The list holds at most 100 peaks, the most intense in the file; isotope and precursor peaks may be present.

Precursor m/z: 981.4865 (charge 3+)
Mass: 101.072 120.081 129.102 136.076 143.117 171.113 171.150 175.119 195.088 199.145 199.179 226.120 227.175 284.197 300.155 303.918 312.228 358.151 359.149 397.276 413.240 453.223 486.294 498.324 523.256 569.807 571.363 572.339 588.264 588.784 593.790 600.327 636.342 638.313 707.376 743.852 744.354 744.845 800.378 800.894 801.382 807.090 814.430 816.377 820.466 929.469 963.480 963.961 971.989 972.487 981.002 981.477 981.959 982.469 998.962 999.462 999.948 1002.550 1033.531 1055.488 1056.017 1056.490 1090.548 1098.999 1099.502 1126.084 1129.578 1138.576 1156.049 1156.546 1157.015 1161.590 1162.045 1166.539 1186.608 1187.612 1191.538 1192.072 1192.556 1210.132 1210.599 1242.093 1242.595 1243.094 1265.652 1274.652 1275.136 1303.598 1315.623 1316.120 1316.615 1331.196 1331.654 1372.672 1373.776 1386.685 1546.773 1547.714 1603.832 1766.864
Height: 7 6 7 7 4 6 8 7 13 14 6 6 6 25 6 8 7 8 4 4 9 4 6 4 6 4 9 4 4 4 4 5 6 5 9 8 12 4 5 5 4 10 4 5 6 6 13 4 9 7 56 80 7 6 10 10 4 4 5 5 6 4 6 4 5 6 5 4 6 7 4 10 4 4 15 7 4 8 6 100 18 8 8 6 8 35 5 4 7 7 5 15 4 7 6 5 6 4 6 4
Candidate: VVIFTANSLGGSESYLHAVQSNVDMFR at M+1
Match confidence: uncertain
Precursor neutral mass: 2941.438 Da (M+1 peak)
Peak assignments:
- b2, 199.145
- y18++ M+1, 999.462
- y18++, 998.962
- y23++ M+1, 1242.595
- a2, 171.150
- y23++, 1242.093
- b3, 312.228
- y21++ M+1, 1156.546
- imm(Y), 136.076
- y24++ M+1, 1316.120
- y24++, 1315.623
- imm(Q), 101.072
- y1, 175.119
- y21++, 1156.049
- y23++ M+2, 1243.094
- imm(F), 120.081
- b12-NH3, 1129.578
- y20++ M+1, 1099.502
- y19++, 1055.488
- y24++ M+2, 1316.615
- y22++, 1191.538
- y3, 453.223
- y10, 1166.539
- b8-H2O, 814.430
- y11, 1303.598
- b10, 1002.550
- y20++, 1098.999

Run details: The sample under study is from Mus musculus. Recorded for this sample: genotype: wild type; health: healthy. Enzymatic digestion was performed using trypsin. Peptides were fragmented with HCD and the spectra were recorded on Q Exactive HF-X.